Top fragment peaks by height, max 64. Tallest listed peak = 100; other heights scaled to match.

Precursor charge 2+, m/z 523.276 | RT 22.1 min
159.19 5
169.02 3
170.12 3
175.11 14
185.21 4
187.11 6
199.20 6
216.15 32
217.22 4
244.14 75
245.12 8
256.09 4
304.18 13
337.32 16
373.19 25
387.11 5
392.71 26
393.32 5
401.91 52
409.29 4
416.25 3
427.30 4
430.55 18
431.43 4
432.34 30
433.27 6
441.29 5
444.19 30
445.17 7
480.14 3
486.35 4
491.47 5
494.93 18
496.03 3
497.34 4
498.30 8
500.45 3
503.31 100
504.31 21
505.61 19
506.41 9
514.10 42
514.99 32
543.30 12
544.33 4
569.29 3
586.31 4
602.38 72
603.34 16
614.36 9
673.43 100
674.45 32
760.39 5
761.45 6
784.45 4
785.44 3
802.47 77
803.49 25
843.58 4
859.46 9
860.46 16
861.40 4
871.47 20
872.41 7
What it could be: {"GWEAVAKER": "99%"}
Modifications: none
Share of listed intensity explained: 80%
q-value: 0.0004
Neutral mass: 1044.537 Da
Order not shown by the fragments: none
What each peak is: 503.31 y4; 673.43 y6; 802.47 y7; 244.14 b2; 602.38 y5; 401.91 y7++; 514.10 precursor-H2O++; 216.15 a2; 674.45 y6 isotope; 432.34 y3; 444.19 b4; 392.71 y7-H2O++; 373.19 b3; 803.49 y7 isotope; 504.31 y4 isotope; 871.47 b8; 494.93 y8++; 603.34 y5 isotope; 337.32 y6++; 175.11 y1; 304.18 y2; 543.30 b5; 614.36 b6; 872.41 b8 isotope; 445.17 b4 isotope; 433.27 y3 isotope; 159.19 imm W; 586.31 a6; 784.45 y7-H2O; 544.33 b5 isotope; 416.25 a4

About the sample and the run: Setup: Orbitrap Fusion ETD, CID. The fragment scans are low resolution (about ±0.5 m/z). Source: synthetic peptides.